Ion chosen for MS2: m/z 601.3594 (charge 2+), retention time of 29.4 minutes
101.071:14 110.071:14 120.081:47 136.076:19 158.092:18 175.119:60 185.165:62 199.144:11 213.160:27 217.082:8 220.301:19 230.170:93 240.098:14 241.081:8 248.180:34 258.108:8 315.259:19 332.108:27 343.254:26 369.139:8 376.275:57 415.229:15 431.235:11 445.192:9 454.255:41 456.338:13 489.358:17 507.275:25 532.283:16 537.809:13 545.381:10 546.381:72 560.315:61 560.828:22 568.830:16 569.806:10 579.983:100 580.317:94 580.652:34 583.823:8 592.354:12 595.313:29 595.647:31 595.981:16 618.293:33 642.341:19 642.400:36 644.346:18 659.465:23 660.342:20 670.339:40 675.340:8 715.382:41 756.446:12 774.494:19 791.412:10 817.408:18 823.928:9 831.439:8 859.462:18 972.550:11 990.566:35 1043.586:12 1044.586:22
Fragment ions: 175.12 y1, 560.32 y5, 675.34 y6, 859.46 y8, 343.25 b1, 456.34 b2, 642.40 b4, 756.45 b5, 158.09 y1-NH3, 315.26 a1, 592.35 prec-H2O²⁺, 230.17 whole tag
Proposed peptide: (tmt)-IIADNLTGR (very high)
Molecular formula: C49[13C]4H93N14[15N]O16
Calculated monoisotopic mass: 1200.7029 Da
Error: +1.1 ppm
Share of listed intensity explained: 22%
Cleavages seen: 6 of 8
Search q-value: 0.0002

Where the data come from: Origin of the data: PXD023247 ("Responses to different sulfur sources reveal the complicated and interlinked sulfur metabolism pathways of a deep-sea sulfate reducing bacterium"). Taxonomy: Oceanidesulfovibrio marinus. Conditions of this sample: run type: fraction series; strain: CS1; material: cells. The digesting enzyme was trypsin. Recorded with HCD fragmentation (instrument: Q Exactive Plus).